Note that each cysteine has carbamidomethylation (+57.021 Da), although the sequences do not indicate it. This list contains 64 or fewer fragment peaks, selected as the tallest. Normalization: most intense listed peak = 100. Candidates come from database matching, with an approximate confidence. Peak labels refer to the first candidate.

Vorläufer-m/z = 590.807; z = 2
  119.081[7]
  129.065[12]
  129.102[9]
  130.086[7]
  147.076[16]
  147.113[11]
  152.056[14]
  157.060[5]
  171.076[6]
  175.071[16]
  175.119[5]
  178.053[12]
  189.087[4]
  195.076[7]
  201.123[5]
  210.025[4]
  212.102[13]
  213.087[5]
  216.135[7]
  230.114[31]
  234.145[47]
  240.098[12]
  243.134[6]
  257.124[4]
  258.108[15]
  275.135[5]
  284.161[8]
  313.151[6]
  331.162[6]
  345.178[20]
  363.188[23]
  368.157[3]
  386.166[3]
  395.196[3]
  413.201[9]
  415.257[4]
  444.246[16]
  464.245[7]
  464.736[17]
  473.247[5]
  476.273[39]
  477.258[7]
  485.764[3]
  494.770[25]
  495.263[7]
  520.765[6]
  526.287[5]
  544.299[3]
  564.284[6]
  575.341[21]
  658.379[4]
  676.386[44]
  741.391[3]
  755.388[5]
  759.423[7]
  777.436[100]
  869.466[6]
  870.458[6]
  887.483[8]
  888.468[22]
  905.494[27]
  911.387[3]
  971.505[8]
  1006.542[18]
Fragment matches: {"147.113": "y1", "234.145": "y2", "363.188": "y3", "476.273": "y4", "575.341": "y5", "676.386": "y6", "777.436": "y7", "905.494": "y8", "1006.542": "y9", "175.071": "b2", "129.102": "y1-H2O", "130.086": "y1-NH3", "216.135": "y2-H2O", "345.178": "y3-H2O", "658.379": "y6-H2O", "759.423": "y7-H2O", "887.483": "y8-H2O", "888.468": "y8-NH3", "444.246": "y8-H2O²⁺", "494.770": "y9-H2O²⁺", "495.263": "y9-NH3²⁺", "157.060": "b2-H2O", "258.108": "b3-H2O", "386.166": "b4-H2O", "147.076": "a2", "171.076": "int. ST-H2O", "189.087": "int. ST", "201.123": "int. TV", "212.102": "int. TQ-H2O", "230.114": "int. TQ", "243.134": "int. LE", "313.151": "int. TQT-H2O", "331.162": "int. TQT", "415.257": "int. TTVL"}
Candidates, best first:
- SSTQTTVLESK [confident]
Chemical formula: C48H85N13O21 | Monoisotopic mass: 1179.5983 Da | Backbone bonds with an ion: 9 of 10 | Protein match: Midasin (Mdn1, A2ANY6) | Protein positions: 1345-1355 | Organism: Mus musculus

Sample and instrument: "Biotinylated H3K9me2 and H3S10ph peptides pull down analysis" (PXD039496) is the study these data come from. The sample material stems from Mus musculus. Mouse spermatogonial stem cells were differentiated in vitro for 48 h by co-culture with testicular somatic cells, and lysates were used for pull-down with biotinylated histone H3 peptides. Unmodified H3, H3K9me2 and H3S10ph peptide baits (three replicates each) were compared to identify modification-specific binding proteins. Sample conditions: strain: EGFP-SSC cell line; material: spermatogonial stem cell lysate; time: 48 h differentiation co-culture; extract: biotin-streptavidin peptide pull-down, on-bead digest. enzyme=trypsin. For these measurements the instrument was Orbitrap Fusion Lumos. Fragment peaks have been charge-reduced to 1+ wherever their charge could be determined.